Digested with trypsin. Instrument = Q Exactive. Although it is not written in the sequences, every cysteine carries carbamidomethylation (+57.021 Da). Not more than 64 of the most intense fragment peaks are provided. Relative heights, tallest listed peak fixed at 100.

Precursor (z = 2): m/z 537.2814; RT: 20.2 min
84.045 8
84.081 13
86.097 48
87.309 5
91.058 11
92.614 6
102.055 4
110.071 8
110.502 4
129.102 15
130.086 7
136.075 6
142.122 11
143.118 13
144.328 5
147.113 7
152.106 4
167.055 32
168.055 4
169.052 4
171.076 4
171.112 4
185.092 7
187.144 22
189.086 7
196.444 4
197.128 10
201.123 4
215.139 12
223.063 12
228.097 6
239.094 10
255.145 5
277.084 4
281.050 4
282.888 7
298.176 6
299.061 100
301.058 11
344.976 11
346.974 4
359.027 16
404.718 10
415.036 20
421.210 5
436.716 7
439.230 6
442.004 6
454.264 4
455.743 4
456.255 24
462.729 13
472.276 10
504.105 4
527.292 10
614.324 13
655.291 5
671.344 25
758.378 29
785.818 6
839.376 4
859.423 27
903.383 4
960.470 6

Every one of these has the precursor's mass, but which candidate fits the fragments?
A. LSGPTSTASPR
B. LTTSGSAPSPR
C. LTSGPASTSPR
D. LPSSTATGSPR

LTTSGSAPSPR, listed as B. Per candidate, the matched b and y ions number 2 for A, 8 for B, 5 for C and 2 for D.

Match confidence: 99%
Ion assignments:
  456.26 y4
  527.29 y5
  614.32 y6
  671.34 y7
  758.38 y8
  859.42 y9
  960.47 y10
  215.14 b2
  255.15 y2-NH3
  439.23 y4-NH3
  421.21 y9-H2O++
  197.13 b2-H2O
  298.18 b3-H2O
  187.14 a2
  86.10 imm. L/I